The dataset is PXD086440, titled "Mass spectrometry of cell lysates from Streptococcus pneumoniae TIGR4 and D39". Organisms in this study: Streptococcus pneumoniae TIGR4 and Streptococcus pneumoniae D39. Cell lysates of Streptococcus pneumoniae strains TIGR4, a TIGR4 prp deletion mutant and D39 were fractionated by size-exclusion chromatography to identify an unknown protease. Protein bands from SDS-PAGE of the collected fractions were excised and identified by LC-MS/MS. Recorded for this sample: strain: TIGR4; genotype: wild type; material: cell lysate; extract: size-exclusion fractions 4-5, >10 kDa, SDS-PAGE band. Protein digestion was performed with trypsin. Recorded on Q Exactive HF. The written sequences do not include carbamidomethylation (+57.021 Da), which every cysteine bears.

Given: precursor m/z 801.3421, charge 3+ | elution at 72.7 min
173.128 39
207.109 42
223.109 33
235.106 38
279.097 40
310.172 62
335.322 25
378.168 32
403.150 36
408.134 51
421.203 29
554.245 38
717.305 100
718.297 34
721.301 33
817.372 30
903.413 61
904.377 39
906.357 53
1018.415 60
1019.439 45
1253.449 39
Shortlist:
1. DAYSFHANYDSLDSVYDEYK (0.90)
Mods: none | Elemental formula: C108H144N24O39 | Share of listed intensity explained: 54% | Source protein: Proline--tRNA ligase (proS, Q04MI4) | Organism: Streptococcus pneumoniae | Residues the ladder does not order: D1-H6, A7-N8, Y9-D13, S14-V15, D17-E18, Y19-K20
Peak labels:
235.106 → int AY
279.097 → int YD
310.172 → y2
421.203 → y3-H2O
554.245 → y4
717.305 → y5
721.301 → b6
903.413 → y7
906.357 → b8
1018.415 → y17-NH3++